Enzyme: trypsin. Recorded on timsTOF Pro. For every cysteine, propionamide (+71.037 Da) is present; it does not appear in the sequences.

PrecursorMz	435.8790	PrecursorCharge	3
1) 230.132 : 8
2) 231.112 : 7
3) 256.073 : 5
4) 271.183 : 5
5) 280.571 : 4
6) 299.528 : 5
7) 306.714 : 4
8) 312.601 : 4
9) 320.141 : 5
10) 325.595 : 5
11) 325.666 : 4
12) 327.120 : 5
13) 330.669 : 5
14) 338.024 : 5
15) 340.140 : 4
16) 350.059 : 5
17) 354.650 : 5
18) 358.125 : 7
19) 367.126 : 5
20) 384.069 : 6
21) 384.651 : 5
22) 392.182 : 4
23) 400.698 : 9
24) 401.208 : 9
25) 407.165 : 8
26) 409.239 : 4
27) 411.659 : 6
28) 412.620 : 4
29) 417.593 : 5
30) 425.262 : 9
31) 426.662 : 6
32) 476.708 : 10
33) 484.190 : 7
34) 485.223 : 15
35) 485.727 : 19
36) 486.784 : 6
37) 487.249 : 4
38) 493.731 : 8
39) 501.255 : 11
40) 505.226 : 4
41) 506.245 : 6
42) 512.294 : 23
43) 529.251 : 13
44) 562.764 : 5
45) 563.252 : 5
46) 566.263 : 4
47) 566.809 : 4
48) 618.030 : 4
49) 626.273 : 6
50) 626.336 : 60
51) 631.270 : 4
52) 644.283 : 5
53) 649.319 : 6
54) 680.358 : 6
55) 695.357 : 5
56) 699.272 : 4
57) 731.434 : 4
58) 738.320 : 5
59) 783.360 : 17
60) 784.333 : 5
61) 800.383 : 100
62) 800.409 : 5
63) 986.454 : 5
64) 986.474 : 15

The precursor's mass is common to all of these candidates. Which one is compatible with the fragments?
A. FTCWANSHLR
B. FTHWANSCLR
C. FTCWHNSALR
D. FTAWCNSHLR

D: FTAWCNSHLR. Matched b and y ions stand at 5 for A, 2 for B, 2 for C and 10 for D.

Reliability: 99%
Interpreted peaks: y(6) (800.38) | y(5) (626.34) | y(4) (512.29) | y(6)-NH3 (783.36) | y(7)-NH3++ (485.22) | y(8)++ (529.25) | y(6)++ (400.70) | y(3) (425.26) | y(7)++ (493.73) | b(2)-H2O (231.11) | b(4) (506.25) | y(7) (986.45) | b(9)++ (566.26) | y(6)-NH3++ (392.18)